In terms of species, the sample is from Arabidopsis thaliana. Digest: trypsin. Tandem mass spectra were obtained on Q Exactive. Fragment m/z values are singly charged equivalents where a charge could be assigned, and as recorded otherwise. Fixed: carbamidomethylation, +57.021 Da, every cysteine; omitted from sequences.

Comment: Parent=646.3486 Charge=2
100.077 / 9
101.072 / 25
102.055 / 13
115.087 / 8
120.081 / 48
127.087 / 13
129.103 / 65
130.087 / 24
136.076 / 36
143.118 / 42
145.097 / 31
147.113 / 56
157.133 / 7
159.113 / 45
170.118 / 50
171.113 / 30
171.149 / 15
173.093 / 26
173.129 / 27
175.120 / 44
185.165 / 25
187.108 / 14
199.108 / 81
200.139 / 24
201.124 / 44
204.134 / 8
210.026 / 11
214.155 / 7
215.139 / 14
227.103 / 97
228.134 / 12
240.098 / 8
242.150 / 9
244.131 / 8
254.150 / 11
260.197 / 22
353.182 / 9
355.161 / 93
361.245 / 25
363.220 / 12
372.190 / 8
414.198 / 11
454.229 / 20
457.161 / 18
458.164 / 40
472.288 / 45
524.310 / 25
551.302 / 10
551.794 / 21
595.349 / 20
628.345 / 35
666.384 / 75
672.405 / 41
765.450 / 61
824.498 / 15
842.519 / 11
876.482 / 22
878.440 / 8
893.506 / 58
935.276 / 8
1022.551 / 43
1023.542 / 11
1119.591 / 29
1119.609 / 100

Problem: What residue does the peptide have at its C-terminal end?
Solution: Lysine [K].

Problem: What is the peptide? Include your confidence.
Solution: ATPEQVAAYTLK (almost certain)

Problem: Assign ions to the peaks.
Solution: 1119.609 is y10; 355.161 is internal PEQ; 666.384 is y6; 129.103 is y1-18; 765.450 is y7; 893.506 is y8; 147.113 is y1; 1022.551 is y9; 136.076 is immonium Y; 145.097 is a2; 173.093 is b2; 361.245 is y3; 524.310 is y4; 101.072 is immonium Q; 130.087 is y1-17; 876.482 is y8-17; 260.197 is y2; 551.794 is y10-17^2; 454.229 is internal PEQV; 595.349 is y5; 102.055 is immonium E; 551.302 is y10-18^2; 242.150 is a3

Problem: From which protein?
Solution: Fructose-bisphosphate aldolase 2, chloroplastic (FBA2, Q944G9), residues 281 to 292; number of other genes with the same peptide: 1.

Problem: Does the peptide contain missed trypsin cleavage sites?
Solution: No.

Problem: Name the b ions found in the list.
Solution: b2.

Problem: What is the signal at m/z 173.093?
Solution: The peak at m/z 173.093 is the ion b2, which here means the first 2 residues (AT), charge 1+.